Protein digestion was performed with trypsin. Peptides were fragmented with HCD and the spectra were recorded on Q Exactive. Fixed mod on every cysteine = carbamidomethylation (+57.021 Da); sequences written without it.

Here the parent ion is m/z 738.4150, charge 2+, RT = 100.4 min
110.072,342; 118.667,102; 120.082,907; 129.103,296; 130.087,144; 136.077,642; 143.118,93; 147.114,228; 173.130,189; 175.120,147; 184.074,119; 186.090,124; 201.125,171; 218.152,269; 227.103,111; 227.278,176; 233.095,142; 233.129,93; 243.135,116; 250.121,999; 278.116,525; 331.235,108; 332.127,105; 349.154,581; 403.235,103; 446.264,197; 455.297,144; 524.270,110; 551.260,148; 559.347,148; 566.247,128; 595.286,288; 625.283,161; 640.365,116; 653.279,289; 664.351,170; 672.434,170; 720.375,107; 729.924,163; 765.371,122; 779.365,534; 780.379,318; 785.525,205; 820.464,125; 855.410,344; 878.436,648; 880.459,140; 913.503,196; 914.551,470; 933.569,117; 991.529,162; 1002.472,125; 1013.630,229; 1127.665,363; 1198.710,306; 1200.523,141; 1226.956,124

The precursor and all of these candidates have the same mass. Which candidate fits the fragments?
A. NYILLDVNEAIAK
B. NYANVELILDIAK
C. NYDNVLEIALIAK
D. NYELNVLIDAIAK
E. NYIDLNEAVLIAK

NYANVELILDIAK, choice B.

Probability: 99%
Peak assignments:
250.12 a2
136.08 Y immonium
349.15 b3
278.12 b2
914.55 y8
1127.67 y10
1198.71 y11
129.10 y1-H2O
218.15 y2
1013.63 y9
147.11 y1
785.53 y7
446.26 y4
201.13 y2-NH3
672.43 y6
559.35 y5
130.09 y1-NH3
186.09 int AN
243.14 int EL
331.24 y3
332.13 b3-NH3